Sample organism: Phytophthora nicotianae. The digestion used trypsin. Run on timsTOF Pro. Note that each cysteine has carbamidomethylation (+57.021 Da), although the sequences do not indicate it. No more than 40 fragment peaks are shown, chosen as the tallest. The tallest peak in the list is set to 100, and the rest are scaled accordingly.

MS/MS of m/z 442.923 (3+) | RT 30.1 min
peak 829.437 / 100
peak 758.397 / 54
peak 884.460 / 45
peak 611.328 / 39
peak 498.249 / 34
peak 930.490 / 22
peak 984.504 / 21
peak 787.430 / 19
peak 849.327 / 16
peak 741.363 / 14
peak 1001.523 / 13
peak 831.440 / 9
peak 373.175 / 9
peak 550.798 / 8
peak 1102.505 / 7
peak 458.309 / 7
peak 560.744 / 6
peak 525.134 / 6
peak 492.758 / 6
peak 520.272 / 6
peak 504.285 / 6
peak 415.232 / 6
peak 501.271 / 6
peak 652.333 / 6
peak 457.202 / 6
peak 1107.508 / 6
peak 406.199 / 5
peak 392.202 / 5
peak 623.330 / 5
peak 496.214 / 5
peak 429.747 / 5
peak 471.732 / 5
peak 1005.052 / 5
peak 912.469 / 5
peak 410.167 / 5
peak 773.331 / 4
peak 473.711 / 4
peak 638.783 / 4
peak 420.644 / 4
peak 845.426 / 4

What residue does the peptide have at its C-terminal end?
R, that is, arginine.

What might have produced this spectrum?
LLVATAFLEGHR 99%

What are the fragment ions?
498.249 y4+, 611.328 y5+, 758.397 y6+, 829.437 y7+, 930.490 y8+, 1001.523 y9+, 501.271 y9++, 550.798 y10++, 741.363 y6-NH3+, 912.469 y8-H2O+, 984.504 y9-NH3+, 492.758 y9-NH3++

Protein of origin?
Exocyst subunit Exo70 family protein (L914_07157, W2NI23), residues 105 to 116; the same sequence is also encoded elsewhere (other genes: 2).

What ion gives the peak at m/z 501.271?
Assignment for m/z 501.271: y9++, i.e. the last 9 residues (ATAFLEGHR), charge 2+.

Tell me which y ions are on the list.
y4, y5, y6, y7, y8, y9 and y10.

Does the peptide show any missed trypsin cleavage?
Count: 0.